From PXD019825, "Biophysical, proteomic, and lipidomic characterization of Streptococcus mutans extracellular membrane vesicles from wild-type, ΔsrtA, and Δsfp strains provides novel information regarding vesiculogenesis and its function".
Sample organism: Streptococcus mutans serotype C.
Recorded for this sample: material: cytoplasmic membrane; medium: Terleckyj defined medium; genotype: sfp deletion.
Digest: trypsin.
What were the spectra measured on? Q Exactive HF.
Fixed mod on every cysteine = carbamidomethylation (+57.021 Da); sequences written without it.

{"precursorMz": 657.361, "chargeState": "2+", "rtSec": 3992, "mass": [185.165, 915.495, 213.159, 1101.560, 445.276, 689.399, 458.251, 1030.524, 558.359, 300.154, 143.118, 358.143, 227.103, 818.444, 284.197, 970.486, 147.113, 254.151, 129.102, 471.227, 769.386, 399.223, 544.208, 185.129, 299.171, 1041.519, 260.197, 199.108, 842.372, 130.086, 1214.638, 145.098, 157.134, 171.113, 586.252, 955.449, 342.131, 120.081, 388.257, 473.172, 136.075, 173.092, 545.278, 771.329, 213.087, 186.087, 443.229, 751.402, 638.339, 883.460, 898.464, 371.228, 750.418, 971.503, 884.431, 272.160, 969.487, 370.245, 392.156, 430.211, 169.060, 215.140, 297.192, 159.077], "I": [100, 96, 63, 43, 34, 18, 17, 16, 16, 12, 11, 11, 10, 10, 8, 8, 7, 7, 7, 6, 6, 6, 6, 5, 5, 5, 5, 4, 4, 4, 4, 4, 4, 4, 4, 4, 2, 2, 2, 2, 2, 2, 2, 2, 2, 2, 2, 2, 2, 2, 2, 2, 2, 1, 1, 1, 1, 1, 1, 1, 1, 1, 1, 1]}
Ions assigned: 147.113 y1 +K; 260.197 y2 +I; 388.257 y3 +Q; 445.276 y4 +G; 558.359 y5 +I; 689.399 y6 +M; 818.444 y7 +E; 915.495 y8 +P; 458.251 y8^2; 1030.524 y9 +D; 1101.560 y10 +A; 1214.638 y11 +L; 213.159 b2 +VL; 284.197 b3 +A; 399.223 b4 +D; 129.102 y1-H2O; 130.086 y1-NH3; 370.245 y3-H2O; 371.228 y3-NH3; 898.464 y8-NH3; 185.165 a2; 143.118 int IG-CO; 157.134 int LA-CO; 171.113 int IG; 185.129 int LA; 186.087 int GQ; 199.108 int PE-CO; 213.087 int DP; 227.103 int PE; 299.171 int IGQ; 300.154 int LAD; 342.131 int DPE; 358.143 int PEM; 430.211 int MIGQ; 471.227 int PEMI; 473.172 int DPEM
Top candidate: VLADPEMIGQIK
Posterior probability: 0.99
Modifications: none
Calculated mass: 1312.7061 Da
Backbone bonds with an ion: 11 of 11
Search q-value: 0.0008
Protein match: Phosphoenolpyruvate-protein phosphotransferase (ptsI, P45595)
Position in protein: 80-91
Termini: one end was not made by the enzyme
Stretches of unproven order: none